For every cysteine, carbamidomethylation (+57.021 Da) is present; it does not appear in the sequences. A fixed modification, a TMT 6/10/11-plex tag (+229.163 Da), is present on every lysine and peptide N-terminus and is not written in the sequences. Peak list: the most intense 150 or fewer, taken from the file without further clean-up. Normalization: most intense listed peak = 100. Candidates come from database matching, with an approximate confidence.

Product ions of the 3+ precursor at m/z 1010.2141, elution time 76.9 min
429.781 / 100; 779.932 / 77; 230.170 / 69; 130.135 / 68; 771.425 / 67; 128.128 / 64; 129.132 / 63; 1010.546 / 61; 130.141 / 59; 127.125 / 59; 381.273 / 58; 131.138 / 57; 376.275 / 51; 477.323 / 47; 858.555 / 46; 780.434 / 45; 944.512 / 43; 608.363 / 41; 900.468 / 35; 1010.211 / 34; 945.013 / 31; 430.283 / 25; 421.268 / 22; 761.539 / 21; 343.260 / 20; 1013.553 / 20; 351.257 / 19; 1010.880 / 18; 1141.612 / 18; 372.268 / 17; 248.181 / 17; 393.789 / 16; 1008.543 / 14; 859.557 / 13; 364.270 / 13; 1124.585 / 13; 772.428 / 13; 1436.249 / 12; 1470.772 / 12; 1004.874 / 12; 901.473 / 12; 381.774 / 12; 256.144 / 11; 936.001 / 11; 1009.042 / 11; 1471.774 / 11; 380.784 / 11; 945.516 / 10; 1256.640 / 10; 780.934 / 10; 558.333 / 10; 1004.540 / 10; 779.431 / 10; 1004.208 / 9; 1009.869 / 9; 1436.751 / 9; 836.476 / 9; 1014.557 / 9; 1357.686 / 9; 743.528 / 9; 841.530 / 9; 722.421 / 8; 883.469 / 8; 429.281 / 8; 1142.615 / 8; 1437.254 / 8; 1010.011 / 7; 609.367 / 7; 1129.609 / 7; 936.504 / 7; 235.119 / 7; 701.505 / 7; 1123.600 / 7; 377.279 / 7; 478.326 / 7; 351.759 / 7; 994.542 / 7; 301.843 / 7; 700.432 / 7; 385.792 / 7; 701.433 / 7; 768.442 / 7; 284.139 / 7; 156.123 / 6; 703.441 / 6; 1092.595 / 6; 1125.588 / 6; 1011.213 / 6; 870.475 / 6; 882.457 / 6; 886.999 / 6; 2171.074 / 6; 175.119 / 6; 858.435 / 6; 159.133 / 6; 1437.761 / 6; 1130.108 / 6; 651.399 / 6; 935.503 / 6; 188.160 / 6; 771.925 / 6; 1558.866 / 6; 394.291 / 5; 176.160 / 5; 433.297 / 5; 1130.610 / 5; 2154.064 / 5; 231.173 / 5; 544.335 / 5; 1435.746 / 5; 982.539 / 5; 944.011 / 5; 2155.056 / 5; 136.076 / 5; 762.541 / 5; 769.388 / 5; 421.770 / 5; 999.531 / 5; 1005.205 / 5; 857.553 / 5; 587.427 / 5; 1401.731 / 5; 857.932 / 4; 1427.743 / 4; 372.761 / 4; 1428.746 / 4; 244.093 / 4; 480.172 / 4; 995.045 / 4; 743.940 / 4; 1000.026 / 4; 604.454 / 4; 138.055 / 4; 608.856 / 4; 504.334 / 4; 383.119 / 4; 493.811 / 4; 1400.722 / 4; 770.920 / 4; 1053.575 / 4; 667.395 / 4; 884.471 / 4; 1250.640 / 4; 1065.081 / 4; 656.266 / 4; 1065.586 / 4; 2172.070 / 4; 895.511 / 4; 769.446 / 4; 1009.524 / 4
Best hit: KRN(deam)QETINDLTDQLEYMTK
Assignment confidence: very high
Not ruled out: -
Calculated monoisotopic mass: 3027.6155 Da
Precursor mass error: +1.6 ppm
Cleavages seen: 17 of 18
Identified fragments:
376.28: y1 +K
477.32: y2 +T
608.36: y3 +M
771.43: y4 +Y
900.47: y5 +E
1013.55: y6 +L
1141.61: y7 +Q
1256.64: y8 +D
1357.69: y9 +T
1470.77: y10 +L
2171.07: y16
587.43: b1 +K
743.53: b2 +R
372.27: b2^2
858.56: b3 +N(deam)
429.78: b3^2
493.81: b4^2 +Q
558.33: b5^2 +E
608.86: b6^2 +T
722.42: b8^2 +IN
1558.87: b9 +D
779.93: b9^2
836.48: b10^2 +L
887.00: b11^2 +T
944.51: b12^2 +D
1008.54: b13^2 +Q
1065.08: b14^2 +L
1129.61: b15^2 +E
882.46: y5-18
1123.60: y7-18
1124.59: y7-17
2154.06: y16-17
841.53: b3-17
421.27: b3-17^2
770.92: b9-18^2
935.50: b12-18^2
936.00: b12-17^2
999.53: b13-18^2
1004.21: precursor-18^3
1010.21: precursor^3
244.09: int N(deam)Q
136.08: Y immonium
230.17: whole tag
127.13: reporter ion
128.13: reporter ion
129.13: reporter ion
130.14: reporter ion
130.14: reporter ion
131.14: reporter ion
231.17: whole tag iso1
377.28: y1 iso1
421.77: b3-17^2 iso1
430.28: b3^2 iso1
478.33: y2 iso1
609.37: y3 iso1
772.43: y4 iso1
780.43: b9^2 iso1
780.93: b9^2 iso2
859.56: b3 iso1
901.47: y5 iso1
936.50: b12-17^2 iso1
945.01: b12^2 iso1
945.52: b12^2 iso2
1000.03: b13-18^2 iso1
1004.54: precursor-18^3 iso1
1004.87: precursor-18^3 iso2
1005.21: precursor-18^3 iso3
1009.04: b13^2 iso1
1010.55: precursor^3 iso1
1010.88: precursor^3 iso2
1011.21: precursor^3 iso3
1014.56: y6 iso1
1065.59: b14^2 iso1
1125.59: y7-17 iso1
1130.11: b15^2 iso1
1130.61: b15^2 iso2
1142.62: y7 iso1
1471.77: y10 iso1
2155.06: y16-17 iso1
2172.07: y16 iso1

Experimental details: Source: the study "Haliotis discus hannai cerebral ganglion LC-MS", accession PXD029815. The sample was taken from Haliotis discus hannai. Recorded for this sample: run type: fraction series; material: cerebral ganglion; time of day: 00:00 (group D) and 12:00 (group L) mixed in TMT set. Proteins were digested with trypsin. The mass spectrometer used was LTQ FT, with HCD as the fragmentation method.